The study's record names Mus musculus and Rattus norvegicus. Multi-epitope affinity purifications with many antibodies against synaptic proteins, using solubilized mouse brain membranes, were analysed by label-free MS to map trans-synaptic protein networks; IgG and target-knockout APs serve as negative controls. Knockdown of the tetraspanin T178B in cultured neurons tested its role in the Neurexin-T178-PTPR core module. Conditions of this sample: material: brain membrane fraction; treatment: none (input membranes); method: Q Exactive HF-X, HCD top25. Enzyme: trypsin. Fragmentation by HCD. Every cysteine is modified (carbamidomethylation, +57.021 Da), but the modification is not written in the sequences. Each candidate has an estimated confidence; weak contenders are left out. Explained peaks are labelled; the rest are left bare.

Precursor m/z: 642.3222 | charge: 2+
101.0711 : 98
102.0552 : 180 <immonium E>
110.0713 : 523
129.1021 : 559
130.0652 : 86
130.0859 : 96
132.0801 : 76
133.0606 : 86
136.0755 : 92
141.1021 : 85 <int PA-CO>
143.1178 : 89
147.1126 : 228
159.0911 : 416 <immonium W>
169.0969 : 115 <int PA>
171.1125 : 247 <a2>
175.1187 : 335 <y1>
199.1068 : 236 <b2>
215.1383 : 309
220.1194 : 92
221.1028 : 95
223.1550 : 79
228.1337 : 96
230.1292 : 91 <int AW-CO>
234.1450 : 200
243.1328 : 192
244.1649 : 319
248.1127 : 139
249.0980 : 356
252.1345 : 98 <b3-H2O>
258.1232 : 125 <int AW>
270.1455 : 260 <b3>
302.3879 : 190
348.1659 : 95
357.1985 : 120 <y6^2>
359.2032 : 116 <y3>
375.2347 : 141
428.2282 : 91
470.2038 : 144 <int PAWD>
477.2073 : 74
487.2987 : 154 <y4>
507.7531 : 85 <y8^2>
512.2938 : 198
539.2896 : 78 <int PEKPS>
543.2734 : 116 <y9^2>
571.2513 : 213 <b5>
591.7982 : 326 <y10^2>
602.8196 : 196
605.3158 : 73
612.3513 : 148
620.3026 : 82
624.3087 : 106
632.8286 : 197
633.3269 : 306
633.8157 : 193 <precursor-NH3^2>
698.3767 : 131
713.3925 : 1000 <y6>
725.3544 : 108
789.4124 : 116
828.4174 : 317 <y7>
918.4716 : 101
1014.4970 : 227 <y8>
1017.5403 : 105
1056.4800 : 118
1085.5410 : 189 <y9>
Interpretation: TPAWDPEKPSR
Certainty: high, 99%
Modified residues: none; Precursor error: -0.6 ppm; Bond coverage: 8 of 10; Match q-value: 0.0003; Stretches of unproven order: P6-E7, P9-S10
Looks chimeric with: LNDNEWHTVR, 2+, precursor 642.31. Ions: 228.1337 (b2), 375.2347 (y3), 512.2938 (y4), 698.3767 (y5), 1056.4800 (y8)